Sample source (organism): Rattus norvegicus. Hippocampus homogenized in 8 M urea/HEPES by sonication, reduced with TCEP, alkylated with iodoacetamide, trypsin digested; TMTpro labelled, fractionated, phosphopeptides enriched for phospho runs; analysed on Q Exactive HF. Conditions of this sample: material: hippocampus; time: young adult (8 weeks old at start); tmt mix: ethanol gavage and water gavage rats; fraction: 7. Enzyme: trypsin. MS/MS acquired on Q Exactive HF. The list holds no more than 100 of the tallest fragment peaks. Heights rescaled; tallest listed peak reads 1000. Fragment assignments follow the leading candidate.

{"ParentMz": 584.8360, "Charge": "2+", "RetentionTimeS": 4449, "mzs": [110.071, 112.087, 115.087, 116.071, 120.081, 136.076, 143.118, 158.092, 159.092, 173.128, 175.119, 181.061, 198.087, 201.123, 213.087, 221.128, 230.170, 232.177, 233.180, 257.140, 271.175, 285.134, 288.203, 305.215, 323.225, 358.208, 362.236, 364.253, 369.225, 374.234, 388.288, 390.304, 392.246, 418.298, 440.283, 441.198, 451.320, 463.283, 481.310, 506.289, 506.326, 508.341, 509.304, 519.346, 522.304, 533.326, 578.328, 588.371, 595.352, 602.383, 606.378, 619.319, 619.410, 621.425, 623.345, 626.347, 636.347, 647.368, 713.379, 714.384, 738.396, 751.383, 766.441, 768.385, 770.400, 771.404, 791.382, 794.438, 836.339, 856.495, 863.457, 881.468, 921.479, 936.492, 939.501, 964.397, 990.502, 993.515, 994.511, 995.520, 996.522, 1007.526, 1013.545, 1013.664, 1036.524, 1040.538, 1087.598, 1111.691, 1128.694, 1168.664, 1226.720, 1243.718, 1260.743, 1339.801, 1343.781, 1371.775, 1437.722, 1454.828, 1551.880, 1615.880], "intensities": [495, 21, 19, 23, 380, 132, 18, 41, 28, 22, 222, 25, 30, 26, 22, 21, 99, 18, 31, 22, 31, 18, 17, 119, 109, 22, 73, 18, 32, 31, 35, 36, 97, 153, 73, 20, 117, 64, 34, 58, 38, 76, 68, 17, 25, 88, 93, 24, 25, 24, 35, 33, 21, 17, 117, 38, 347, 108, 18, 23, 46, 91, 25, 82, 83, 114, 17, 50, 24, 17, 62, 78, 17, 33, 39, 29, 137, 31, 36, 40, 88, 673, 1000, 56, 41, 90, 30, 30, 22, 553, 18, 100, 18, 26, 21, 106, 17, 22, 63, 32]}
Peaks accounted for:
  175.119 y1 +R
  288.203 y2 +L
  522.304 y4 +FS
  636.347 y5 +N
  418.298 b1 +[TMTpro]-L
  533.326 b2 +D
  647.368 b3 +N
  794.438 b4 +F
  881.468 b5 +S
  158.092 y1-NH3
  271.175 y2-NH3
  358.208 y3-NH3
  619.319 y5-NH3
  863.457 b5-H2O
  390.304 a1
  766.441 a4
  1168.664 parent
  112.087 imm. R-NH3
  120.081 imm. F
  305.215 cleaved tag
Potential peptides:
1) [TMTpro]-LDNFSLR: 99%
Mods: a TMTpro tag on the N-terminus
Calculated mass: 1167.6573 Da
Mass error: +0.2 ppm
Explained intensity: 30%
Bonds covered: 6 of 6
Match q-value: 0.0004
From protein: Tyrosine-protein kinase Mer (Mertk, P57097)
Location: 618-624
Species: Rattus norvegicus
Measured neutral mass: 1167.657 Da
Residues whose order the peaks leave open: none